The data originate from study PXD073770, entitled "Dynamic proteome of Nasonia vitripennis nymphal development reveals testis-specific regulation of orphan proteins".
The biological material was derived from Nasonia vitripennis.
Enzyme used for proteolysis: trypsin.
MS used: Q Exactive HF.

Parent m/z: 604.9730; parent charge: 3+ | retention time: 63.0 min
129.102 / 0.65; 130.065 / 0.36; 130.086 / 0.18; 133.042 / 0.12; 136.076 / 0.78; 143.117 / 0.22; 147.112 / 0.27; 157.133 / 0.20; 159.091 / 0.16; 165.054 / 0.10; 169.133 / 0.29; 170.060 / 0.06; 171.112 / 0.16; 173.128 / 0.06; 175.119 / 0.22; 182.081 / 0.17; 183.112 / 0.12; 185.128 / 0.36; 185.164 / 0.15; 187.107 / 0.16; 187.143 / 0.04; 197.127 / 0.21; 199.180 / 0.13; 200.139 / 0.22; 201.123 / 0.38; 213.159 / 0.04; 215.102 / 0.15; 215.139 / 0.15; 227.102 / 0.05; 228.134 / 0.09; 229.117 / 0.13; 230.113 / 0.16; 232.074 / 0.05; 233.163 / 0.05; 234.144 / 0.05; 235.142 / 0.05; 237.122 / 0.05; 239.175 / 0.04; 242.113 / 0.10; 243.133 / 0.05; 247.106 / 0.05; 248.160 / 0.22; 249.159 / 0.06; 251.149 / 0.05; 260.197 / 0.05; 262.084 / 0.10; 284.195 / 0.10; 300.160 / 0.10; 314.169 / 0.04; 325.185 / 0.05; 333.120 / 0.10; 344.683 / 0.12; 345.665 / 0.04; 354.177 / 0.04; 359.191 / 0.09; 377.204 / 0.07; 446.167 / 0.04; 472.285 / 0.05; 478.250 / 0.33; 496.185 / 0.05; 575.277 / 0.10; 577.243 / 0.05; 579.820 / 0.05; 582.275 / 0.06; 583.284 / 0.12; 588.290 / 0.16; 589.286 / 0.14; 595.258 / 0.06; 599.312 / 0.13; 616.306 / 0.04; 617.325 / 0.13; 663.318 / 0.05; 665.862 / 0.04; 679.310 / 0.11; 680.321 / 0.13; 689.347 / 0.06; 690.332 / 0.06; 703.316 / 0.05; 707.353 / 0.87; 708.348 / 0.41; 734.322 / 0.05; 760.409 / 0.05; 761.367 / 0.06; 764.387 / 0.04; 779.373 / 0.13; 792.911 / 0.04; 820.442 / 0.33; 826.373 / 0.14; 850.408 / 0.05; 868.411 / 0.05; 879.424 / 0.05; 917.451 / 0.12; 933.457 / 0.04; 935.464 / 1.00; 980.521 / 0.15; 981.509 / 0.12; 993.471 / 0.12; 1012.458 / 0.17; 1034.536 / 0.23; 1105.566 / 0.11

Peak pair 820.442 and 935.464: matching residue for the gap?
The separation is 115.022, consistent with aspartate (D) at residue mass 115.027.

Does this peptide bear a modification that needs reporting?
Yes, the peptide has carbamidomethylation on C6.

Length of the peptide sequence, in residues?
Number of residues: 16.

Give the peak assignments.
| m/z | ion |
|---|---|
| 129.102 | y1-H2O |
| 130.086 | y1-NH3 |
| 133.042 | imm(C(cam)) |
| 136.076 | imm(Y) |
| 143.117 | int. AV-CO |
| 147.112 | y1 |
| 157.133 | a2 |
| 171.112 | int. AV |
| 185.128 | b2 |
| 187.107 | int. VD-CO |
| 187.143 | int. IT-CO |
| 197.127 | int. IT-H2O |
| 201.123 | int. DI-CO |
| 215.102 | int. VD |
| 215.139 | int. IT |
| 229.117 | int. DI |
| 230.113 | int. TQ |
| 232.074 | int. C[+57.0215]A |
| 248.160 | y2 |
| 262.084 | int. TC[+57.0215] |
| 284.195 | b3 |
| 333.120 | int. TC[+57.0215]A |
| 345.665 | y6-NH3²⁺ |
| 354.177 | y6²⁺ |
| 359.191 | y3-H2O |
| 377.204 | y3 |
| 446.167 | int. C[+57.0215]AVD |
| 478.250 | y4 |
| 496.185 | int. YTC[+57.0215]A |
| 588.290 | y5-H2O |
| 589.286 | y5-NH3 |
| 689.347 | y6-H2O |
| 690.332 | b6-H2O |
| 707.353 | y6 |
| 708.348 | b6 |
| 761.367 | b7-H2O |
| 779.373 | b7 |
| 820.442 | y7 |
| 850.408 | y15²⁺ |
| 917.451 | y8-H2O |
| 935.464 | y8 |
| 993.471 | b9 |
| 1034.536 | y9 |
| 1105.566 | y10 |

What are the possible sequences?
IAVYTC[+57.0215]AVDITQTETK
Confidence in the match: 99%
Runners-up: -

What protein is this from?
T-complex protein 1 subunit theta (100116313, A0A7M7J578), residues 244 to 259.

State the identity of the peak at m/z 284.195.
Ion b3 is the peak at m/z 284.195: the first 3 residues (IAV), charge 1+.

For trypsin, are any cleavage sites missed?
Zero missed sites.